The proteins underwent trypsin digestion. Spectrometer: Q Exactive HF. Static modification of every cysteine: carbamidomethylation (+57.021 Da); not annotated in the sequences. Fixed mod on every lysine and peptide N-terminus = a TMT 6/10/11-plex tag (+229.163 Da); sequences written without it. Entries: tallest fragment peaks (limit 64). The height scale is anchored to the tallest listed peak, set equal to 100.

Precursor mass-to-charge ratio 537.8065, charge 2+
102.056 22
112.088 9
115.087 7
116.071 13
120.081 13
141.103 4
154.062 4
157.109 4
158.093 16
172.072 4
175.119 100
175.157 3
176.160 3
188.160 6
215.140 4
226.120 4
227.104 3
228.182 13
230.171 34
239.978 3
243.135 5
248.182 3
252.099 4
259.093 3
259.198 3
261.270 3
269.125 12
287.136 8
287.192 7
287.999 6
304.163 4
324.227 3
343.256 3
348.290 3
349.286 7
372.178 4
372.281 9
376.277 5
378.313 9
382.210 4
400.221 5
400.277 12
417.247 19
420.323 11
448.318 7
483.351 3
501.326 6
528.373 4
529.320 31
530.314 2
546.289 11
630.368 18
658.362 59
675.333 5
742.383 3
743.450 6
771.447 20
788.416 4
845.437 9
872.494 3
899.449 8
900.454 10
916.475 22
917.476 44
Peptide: GLEELER
Posterior probability: 98%
Mods: only the fixed ones | Chemical formula: C43[13C]4H80N11[15N]O16 | Mass error: +6.0 ppm | Share of listed intensity explained: 62% | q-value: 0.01 | Order not shown by the fragments: none
Peak identities:
102.056	E immonium
112.088	R-NH3 immonium
157.109	y1-H2O
158.093	y1-NH3
175.119	y1
215.140	int. LE-CO
230.171	tag ion
243.135	int. LE
259.093	int. EE
259.198	a1
287.136	y2-NH3
287.192	b1
304.163	y2
372.178	int. LEE
372.281	a2
400.221	y3-NH3
400.277	b2
417.247	y3
501.326	a3
529.320	b3
546.289	y4
630.368	a4
658.362	b4
675.333	y5
743.450	a5
771.447	b5
788.416	y6